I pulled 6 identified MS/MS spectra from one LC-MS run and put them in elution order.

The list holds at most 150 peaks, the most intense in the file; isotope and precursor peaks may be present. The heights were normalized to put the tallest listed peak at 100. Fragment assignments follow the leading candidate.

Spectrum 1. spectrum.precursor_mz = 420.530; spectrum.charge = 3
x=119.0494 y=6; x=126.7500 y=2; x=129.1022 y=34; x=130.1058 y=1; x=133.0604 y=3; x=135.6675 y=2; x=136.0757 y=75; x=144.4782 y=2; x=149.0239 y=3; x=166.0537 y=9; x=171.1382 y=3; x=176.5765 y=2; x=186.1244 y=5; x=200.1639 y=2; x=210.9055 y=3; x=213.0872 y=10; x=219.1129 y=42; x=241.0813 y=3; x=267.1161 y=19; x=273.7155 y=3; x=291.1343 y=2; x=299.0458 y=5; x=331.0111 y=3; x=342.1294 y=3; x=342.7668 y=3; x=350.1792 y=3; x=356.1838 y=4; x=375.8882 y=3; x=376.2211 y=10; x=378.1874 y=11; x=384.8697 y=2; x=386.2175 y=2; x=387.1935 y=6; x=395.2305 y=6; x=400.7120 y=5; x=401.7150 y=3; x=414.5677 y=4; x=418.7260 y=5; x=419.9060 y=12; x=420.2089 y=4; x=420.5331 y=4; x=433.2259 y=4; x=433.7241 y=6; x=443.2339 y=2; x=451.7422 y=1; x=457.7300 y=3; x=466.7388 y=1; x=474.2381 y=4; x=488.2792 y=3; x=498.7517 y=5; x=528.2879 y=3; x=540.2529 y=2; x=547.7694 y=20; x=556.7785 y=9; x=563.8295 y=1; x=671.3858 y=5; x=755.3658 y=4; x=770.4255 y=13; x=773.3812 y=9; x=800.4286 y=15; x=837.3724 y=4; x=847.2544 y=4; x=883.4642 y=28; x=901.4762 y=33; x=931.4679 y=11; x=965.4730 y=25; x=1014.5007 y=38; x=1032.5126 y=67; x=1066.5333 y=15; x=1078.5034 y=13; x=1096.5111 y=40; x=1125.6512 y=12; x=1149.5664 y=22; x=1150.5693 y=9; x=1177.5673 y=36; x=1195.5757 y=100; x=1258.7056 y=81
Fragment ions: 136.0757 imm. Y | 1032.5126 y8-64 | 1096.5111 y8 | 901.4762 y7-64 | 965.4730 b7 | 547.7694 b8(2+) | 267.1161 a2 | 1078.5034 y8-18 | 166.0537 y1 | 773.3812 y6-64 | 418.7260 b6(2+) | 474.2381 b7-18(2+) | 837.3724 y6 | 420.5331 precursor(3+) | 540.2529 y8-17(2+)
Top hit: YMKKREEEM[Oxidation]
Assignment confidence: strong, 95%
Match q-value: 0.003; Neutral mass: 1258.568 Da; Order taken from the database: M2-K3, K4-E6

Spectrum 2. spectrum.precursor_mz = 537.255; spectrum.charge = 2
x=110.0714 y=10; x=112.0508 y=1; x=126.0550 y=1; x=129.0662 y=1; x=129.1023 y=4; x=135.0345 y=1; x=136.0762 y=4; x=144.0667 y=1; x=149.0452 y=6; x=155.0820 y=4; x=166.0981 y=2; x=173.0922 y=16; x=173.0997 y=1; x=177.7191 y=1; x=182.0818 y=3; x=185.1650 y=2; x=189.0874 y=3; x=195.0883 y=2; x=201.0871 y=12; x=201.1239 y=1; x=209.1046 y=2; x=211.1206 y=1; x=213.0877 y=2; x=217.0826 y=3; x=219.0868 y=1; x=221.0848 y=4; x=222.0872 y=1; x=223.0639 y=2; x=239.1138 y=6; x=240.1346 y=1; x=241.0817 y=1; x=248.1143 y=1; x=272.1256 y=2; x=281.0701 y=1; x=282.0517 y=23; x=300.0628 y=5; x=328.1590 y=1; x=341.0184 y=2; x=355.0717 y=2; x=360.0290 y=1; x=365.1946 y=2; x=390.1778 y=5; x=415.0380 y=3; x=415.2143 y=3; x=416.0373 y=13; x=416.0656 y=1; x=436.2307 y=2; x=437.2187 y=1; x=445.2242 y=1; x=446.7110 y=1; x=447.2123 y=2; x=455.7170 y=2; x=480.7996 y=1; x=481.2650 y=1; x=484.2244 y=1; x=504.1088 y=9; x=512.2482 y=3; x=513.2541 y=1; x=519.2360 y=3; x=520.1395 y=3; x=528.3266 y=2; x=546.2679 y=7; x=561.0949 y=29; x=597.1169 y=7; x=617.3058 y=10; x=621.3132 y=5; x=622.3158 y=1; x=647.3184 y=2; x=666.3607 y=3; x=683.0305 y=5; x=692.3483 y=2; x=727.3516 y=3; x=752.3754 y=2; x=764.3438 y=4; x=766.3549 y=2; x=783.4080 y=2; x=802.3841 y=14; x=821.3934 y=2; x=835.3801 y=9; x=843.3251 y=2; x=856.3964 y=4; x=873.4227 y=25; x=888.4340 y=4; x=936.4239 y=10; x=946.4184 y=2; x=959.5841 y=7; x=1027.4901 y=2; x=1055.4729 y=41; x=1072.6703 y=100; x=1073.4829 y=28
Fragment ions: 873.4227 y9 | 173.0922 a2 | 802.3841 y8 | 201.0871 b2 | 617.3058 y6 | 110.0714 imm. H | 546.2679 y5 | 390.1778 y3 | 856.3964 y9-17 | 136.0762 imm. Y | 182.0818 y1 | 272.1256 b3 | 365.1946 int(AGVH) | 821.3934 b9 | 437.2187 y9(2+)
Top hit: AEAGQAGVHAY
Assignment confidence: very strong, 99%
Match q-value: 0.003; Neutral mass: 1072.495 Da; Order taken from the database: A1-E2, G4-Q5, G7-V8

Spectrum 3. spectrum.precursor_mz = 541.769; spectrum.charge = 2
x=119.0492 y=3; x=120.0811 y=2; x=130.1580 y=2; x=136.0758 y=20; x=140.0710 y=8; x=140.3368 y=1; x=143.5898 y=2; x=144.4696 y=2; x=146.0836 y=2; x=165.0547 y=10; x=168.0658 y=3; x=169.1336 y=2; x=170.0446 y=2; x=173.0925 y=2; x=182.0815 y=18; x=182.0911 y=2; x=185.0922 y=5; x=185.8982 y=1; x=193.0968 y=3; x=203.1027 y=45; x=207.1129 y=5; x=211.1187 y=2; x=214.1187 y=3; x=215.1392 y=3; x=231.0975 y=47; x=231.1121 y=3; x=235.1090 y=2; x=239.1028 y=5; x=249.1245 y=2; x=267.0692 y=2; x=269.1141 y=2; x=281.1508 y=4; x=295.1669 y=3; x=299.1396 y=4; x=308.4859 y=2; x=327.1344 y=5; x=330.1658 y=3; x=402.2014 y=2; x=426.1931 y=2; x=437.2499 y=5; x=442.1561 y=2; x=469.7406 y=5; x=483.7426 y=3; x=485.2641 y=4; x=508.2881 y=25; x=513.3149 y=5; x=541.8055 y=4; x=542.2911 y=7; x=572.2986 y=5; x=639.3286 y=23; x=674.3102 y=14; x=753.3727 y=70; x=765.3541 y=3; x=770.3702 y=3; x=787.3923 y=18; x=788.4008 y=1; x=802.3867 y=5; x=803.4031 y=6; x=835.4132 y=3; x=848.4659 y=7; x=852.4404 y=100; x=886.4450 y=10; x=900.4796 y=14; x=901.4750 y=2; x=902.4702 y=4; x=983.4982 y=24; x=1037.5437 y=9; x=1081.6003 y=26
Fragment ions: 852.4404 y7 | 753.3727 y6 | 231.0975 b2 | 203.1027 a2 | 508.2881 y4 | 639.3286 y5 | 136.0758 imm. Y | 182.0815 y1 | 802.3867 b7 | 437.2499 y3 | 281.1508 y2 | 330.1658 b3 | 835.4132 y7-17 | 214.1187 int(VN)
Top hit: TEVNMARVY
Assignment confidence: very strong, 99%
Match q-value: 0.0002; Neutral mass: 1081.523 Da; Order taken from the database: T1-E2

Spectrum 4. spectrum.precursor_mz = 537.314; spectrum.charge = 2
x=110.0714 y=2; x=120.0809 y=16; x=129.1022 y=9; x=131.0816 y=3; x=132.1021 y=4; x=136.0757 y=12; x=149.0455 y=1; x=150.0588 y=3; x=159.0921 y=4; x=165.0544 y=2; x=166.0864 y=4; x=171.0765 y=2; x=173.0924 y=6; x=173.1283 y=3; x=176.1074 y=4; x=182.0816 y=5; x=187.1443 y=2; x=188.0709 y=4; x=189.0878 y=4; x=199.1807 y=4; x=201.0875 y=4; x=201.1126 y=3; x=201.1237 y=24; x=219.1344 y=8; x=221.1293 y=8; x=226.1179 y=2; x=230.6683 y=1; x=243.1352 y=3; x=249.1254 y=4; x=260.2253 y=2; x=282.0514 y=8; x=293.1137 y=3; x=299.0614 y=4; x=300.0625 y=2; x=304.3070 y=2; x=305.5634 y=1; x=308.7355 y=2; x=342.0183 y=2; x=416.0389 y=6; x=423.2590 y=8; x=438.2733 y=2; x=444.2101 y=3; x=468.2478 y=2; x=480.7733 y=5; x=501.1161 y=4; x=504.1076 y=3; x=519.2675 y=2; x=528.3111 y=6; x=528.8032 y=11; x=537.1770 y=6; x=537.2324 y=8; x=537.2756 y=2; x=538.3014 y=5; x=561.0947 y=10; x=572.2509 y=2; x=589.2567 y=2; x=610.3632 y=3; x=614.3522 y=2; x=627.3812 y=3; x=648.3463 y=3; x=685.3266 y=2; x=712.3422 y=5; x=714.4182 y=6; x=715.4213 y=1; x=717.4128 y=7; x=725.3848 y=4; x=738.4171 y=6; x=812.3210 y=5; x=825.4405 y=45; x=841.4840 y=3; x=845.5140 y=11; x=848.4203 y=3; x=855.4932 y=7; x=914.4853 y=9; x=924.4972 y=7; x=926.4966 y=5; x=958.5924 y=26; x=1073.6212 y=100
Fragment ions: 1073.6212 precursor | 958.5924 y8 | 201.1237 a2 | 845.5140 y7 | 528.8032 precursor-17(2+) | 219.1344 y2 | 423.2590 y7(2+) | 717.4128 y6 | 855.4932 b7 | 528.3111 precursor-18(2+) | 132.1021 y1 | 614.3522 b5
Top hit: DIKKELQSL
Assignment confidence: very strong, 99%
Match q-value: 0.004; Neutral mass: 1072.613 Da; Order taken from the database: K4-E5, L6-Q7

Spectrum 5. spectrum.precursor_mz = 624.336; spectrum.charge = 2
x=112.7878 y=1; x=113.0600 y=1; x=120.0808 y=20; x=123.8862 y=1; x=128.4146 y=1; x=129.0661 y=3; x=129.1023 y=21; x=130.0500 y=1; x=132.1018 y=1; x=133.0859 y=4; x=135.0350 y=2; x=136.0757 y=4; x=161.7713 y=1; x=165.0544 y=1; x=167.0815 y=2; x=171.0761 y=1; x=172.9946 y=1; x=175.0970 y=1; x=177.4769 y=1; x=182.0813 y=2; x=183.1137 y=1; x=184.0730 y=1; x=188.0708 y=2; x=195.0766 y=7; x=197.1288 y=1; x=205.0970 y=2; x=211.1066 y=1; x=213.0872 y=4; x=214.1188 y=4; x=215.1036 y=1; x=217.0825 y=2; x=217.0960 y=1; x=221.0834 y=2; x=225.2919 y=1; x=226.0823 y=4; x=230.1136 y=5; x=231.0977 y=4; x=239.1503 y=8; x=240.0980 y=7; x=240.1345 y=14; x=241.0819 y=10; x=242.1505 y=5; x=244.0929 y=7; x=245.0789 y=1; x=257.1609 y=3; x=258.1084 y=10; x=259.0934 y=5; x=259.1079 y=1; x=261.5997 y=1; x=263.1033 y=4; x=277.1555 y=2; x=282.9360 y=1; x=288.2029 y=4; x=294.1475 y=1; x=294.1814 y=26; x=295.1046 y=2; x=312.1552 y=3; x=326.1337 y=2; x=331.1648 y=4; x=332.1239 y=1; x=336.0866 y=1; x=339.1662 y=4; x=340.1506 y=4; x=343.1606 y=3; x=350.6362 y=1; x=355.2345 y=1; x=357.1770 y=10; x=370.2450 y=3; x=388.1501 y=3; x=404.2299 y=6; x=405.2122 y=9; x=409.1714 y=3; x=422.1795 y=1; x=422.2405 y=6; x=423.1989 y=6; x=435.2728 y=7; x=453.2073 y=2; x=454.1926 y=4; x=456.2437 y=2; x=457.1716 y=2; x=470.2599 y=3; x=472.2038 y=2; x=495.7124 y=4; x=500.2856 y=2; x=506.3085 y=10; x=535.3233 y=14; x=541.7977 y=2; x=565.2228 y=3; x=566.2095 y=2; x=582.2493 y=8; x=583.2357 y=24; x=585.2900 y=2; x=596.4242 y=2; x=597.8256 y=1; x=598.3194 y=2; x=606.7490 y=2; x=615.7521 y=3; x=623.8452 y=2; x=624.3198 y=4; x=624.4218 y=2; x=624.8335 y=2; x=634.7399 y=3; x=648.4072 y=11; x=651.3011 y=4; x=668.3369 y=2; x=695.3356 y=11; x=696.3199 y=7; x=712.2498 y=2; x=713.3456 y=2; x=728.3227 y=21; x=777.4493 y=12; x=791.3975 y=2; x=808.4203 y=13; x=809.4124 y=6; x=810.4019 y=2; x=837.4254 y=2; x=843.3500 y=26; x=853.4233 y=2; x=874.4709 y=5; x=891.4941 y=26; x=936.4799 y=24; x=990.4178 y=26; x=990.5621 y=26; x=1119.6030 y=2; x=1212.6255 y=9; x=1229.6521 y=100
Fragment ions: 990.5621 y8 | 891.4941 y7 | 294.1814 y2 | 583.2357 b5-17 | 936.4799 b8-18 | 120.0808 imm. F | 535.3233 y4 | 808.4203 b7-18 | 777.4493 y6 | 648.4072 y5 | 695.3356 b6-18 | 258.1084 b2 | 241.0819 b2-17 | 357.1770 b3 | 405.2122 y3-17 | 582.2493 b5-18 | 244.0929 int(NE) | 240.0980 b2-18 | 696.3199 b6-17 | 404.2299 y3-18 | 422.2405 y3 | 242.1505 int(LQ) | 230.1136 a2 | 874.4709 y7-17 | 339.1662 b3-18 | 454.1926 b4-17 | 214.1188 int(VN) | 226.0823 int(NE-18) | 340.1506 b3-17 | 257.1609 int(QK) | 343.1606 int(EVN) | 470.2599 int(NELL) | 370.2450 int(LQK) | 713.3456 b6 | 1119.6030 y9 | 456.2437 int(VNEL) | 277.1555 y2-17 | 453.2073 b4-18 | 541.7977 b9(2+) | 472.2038 int(EVNE) | 355.2345 int(LLQ)
Top hit: QEVNELLQKF
Assignment confidence: very strong, 99%
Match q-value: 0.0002; Neutral mass: 1246.657 Da; Order taken from the database: none

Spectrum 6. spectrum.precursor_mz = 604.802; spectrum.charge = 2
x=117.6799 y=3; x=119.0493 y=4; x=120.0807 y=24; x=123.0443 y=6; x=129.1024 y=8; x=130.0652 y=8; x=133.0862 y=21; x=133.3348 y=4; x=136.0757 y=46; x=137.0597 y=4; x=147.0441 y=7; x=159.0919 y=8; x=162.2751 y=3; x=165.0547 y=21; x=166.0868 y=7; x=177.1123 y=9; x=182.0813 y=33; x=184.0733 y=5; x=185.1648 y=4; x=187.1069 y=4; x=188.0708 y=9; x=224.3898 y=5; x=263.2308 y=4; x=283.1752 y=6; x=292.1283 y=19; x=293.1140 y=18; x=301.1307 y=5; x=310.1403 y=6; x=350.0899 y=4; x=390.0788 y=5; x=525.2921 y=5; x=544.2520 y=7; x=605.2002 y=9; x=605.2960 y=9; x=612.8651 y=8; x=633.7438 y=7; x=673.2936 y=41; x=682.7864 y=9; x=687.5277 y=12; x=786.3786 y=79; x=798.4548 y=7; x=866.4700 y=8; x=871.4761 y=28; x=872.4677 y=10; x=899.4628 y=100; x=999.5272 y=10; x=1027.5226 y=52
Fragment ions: 899.4628 b7 | 786.3786 b6 | 1027.5226 b8 | 136.0757 imm. Y | 673.2936 b5 | 182.0813 y1 | 120.0807 imm. F | 292.1283 y2-18 | 293.1140 y2-17 | 999.5272 a8 | 544.2520 b4 | 310.1403 y2
Top hit: [Gln->pyro-Glu]-QEFRELLQY
Assignment confidence: very strong, 99%
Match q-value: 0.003; Neutral mass: 1207.589 Da; Order taken from the database: Q1-R4

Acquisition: This sample is of Homo sapiens origin. The sample: material: primary tumor tissue (colon); clinical group: colorectal signet ring cell carcinoma; extract: HLA class I peptides (W6/32 immunoprecipitation). Undigested sample; no protease applied. The data come from Orbitrap Ascend.